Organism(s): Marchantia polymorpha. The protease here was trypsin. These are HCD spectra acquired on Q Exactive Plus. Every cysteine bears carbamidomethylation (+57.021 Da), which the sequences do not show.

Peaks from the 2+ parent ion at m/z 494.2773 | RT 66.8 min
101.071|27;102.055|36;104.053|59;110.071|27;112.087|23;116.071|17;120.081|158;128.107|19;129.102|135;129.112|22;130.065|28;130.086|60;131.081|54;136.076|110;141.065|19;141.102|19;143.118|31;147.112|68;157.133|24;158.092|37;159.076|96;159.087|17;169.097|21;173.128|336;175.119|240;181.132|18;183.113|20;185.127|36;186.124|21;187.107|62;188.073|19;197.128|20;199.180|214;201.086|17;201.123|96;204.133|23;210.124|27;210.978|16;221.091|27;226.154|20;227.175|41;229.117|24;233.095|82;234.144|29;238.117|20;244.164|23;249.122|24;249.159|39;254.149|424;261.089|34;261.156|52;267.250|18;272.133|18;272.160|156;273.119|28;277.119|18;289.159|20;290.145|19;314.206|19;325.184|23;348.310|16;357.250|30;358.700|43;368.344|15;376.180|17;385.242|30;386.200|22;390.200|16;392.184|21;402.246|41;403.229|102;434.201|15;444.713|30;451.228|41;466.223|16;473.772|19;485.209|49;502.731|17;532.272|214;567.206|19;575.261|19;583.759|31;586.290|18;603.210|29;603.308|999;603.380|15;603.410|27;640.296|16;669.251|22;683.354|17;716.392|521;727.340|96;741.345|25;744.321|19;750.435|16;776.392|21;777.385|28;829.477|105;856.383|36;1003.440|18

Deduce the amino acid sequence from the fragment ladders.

The precursor is at m/z 494.2773, its charge is 2+, and its neutral mass is 986.540 Da.

The y ladder begins at 19.018 (water plus a proton) and is read from the C-terminus:
y1 175.119: +156.101 = R
y2 290.145: +115.026 = D
y3 403.229: +113.084 = L/I
y4 532.272: +129.043 = E
y5 603.308: +71.036 = A
y6 716.392: +113.084 = L/I
y7 829.477: +113.085 = L/I
Subtract the last y ion from the whole peptide (MH+): 158.07 = perhaps A + S, or G + T (order unknown)

b-ion ladder, read starting at the N-terminus, from a single proton (1.007):
b2 159.076: +158.069 = perhaps A + S, or G + T (order unknown)
b3 272.160: +113.084 = L/I
b4 385.242: +113.082 = L/I

So far the sequence reads <158.069>LLAELDR, with masses in place of the unread parts. I and L are not distinguished.

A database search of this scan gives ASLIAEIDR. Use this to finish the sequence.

AS weighs 158.069, for the gap of 158.069.
Whole peptide: calculated 986.540 Da, measured 986.540.

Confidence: very strong
Identified fragments: 102.055: imm E; 112.087: imm R-17; 129.112: imm R; 131.081: a2; 141.065: b2-18; 157.133: int IA-28; 158.092: y1-17; 159.076: b2; 173.128: int SL-28; 175.119: y1; 183.113: int SL-18; 185.127: int IA; 199.180: int LI-28; 201.086: int AE; 201.123: int SL; 227.175: int LI; 229.117: int ID; 244.164: a3; 254.149: b3-18; 272.133: y2-18; 272.160: b3; 273.119: y2-17; 290.145: y2; 314.206: int SLI; 357.250: a4; 358.700: y6(2+); 385.242: b4; 386.200: y3-17; 403.229: y3; 532.272: y4; 603.308: y5; 716.392: y6; 829.477: y7